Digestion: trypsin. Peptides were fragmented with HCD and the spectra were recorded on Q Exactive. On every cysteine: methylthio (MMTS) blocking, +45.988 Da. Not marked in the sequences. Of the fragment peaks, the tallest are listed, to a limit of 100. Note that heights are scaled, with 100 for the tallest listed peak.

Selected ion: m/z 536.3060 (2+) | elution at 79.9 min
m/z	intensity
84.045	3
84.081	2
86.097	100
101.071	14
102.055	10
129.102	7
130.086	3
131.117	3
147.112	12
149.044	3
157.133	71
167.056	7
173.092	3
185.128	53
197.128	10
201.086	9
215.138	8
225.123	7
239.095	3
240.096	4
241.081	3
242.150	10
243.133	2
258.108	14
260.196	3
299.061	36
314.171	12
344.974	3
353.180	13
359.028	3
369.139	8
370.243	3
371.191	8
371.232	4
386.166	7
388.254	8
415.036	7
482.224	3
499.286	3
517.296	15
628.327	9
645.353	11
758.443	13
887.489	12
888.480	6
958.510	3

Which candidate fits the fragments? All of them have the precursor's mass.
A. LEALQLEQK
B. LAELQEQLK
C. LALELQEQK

B, sequence LAELQEQLK.

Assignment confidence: 99%
Assignments: immonium L/I (86.097), a2 (157.133), b2 (185.128), y4 (517.296), immonium Q (101.071), int(QE) (258.108), int(ELQ-H2O) (353.180), y6 (758.443), y7 (887.489), y1 (147.112), b3 (314.171), y5 (645.353), int(LQ) (242.150), immonium E (102.055), int(AE) (201.086), y5-NH3 (628.327), y3 (388.254), int(EL-CO) (215.138), int(ELQ) (371.191), int(QEQ) (386.166), int(EL-H2O) (225.123), y1-H2O (129.102), int(QE-H2O) (240.096), y3-NH3 (371.232), y8 (958.510), y1-NH3 (130.086), immonium E-H2O (84.045), y2 (260.196), int(AE-CO) (173.092), y4-H2O (499.286), y3-H2O (370.243), int(EL) (243.133), immonium K-NH3 (84.081)